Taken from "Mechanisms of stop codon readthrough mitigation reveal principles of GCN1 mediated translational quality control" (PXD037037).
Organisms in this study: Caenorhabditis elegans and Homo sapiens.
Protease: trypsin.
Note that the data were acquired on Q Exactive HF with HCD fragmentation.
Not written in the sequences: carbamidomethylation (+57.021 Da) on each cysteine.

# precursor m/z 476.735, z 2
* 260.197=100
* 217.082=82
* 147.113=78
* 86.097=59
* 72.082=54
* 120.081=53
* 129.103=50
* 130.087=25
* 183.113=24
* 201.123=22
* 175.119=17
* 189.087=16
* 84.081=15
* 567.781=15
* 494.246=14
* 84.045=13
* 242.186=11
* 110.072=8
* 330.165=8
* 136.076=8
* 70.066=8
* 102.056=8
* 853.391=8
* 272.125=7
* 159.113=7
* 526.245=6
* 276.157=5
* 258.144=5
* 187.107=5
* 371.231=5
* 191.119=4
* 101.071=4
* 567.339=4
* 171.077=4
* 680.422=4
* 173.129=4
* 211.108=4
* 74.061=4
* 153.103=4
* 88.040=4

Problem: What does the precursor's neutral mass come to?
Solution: Computed: 951.455 Da. Method: (m/z − 1.00728) × 2.

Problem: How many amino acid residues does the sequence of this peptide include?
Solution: 8 residues.

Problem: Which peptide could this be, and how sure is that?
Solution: VSDEFVEK
Conf.: confident, 98%
Alternatives: none

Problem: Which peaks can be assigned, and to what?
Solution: 72.082 is imm. V, 84.045 is imm. E-H2O, 84.081 is imm. K-NH3, 88.040 is imm. D, 102.056 is imm. E, 120.081 is imm. F, 129.103 is y1-H2O, 130.087 is y1-NH3, 147.113 is y1, 159.113 is a2, 187.107 is b2, 258.144 is y2-H2O, 276.157 is y2, 853.391 is y7

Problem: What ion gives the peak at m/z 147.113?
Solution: mz=147.113; ion=y1; description=the last residue (K), charge 1+

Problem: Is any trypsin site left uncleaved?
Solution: No missed cleavages.

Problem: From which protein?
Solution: Probable pre-mRNA-splicing factor ATP-dependent RNA helicase mog-1 (mog-1, P34498, Caenorhabditis elegans), residues 250 to 257.

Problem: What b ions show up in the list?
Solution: b2.